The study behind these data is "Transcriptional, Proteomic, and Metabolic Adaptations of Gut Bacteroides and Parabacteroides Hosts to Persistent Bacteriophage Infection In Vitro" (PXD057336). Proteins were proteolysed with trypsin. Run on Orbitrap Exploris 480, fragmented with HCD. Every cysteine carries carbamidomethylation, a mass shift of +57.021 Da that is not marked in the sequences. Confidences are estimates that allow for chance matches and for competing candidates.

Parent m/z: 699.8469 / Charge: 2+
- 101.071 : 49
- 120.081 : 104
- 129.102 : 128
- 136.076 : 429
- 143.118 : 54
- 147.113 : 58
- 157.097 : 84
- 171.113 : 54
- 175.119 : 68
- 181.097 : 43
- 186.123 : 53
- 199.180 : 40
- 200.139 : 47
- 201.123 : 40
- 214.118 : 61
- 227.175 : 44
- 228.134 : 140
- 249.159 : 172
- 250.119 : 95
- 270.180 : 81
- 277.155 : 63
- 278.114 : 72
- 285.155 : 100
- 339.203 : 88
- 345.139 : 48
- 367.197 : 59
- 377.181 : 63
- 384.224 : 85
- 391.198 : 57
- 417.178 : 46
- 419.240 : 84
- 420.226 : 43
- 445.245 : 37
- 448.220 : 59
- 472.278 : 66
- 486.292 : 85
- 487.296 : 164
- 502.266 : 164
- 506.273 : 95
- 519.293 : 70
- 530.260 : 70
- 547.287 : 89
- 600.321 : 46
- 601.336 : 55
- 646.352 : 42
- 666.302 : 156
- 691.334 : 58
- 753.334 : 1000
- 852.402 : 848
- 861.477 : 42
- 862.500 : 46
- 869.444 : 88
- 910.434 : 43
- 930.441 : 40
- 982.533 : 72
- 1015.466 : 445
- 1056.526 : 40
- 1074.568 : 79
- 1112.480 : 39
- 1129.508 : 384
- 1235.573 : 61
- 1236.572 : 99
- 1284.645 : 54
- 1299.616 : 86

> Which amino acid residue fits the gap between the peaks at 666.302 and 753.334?
The peaks are 87.032 apart, matching serine (S) with residue mass 87.032.

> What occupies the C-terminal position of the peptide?
Arginine (R)

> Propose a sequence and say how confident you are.
VGLNYVSCSPFR (prob. 99%)

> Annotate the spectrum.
[(753.334, "y6"), (852.402, "y7"), (1015.466, "y8"), (136.076, "immonium Y"), (1129.508, "y9"), (666.302, "y5"), (228.134, "internal-LN"), (129.102, "a2"), (120.081, "immonium F"), (285.155, "internal-GLN"), (506.273, "y4"), (250.119, "internal-NY-CO"), (547.287, "b5"), (1299.616, "y11"), (384.224, "b4"), (157.097, "b2"), (419.240, "y3"), (270.180, "b3"), (278.114, "internal-NY"), (530.260, "b5-NH3"), (519.293, "a5"), (175.119, "y1"), (377.181, "internal-NYV"), (448.220, "internal-GLNY"), (367.197, "b4-NH3"), (691.334, "p-NH3 2+"), (391.198, "internal-LNY"), (171.113, "internal-GL"), (143.118, "internal-GL-CO"), (200.139, "internal-LN-CO"), (646.352, "b6"), (1112.480, "y9-NH3")]

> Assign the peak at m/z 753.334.
m/z 753.334 = y6; the last 6 residues (SCSPFR), charge 1+.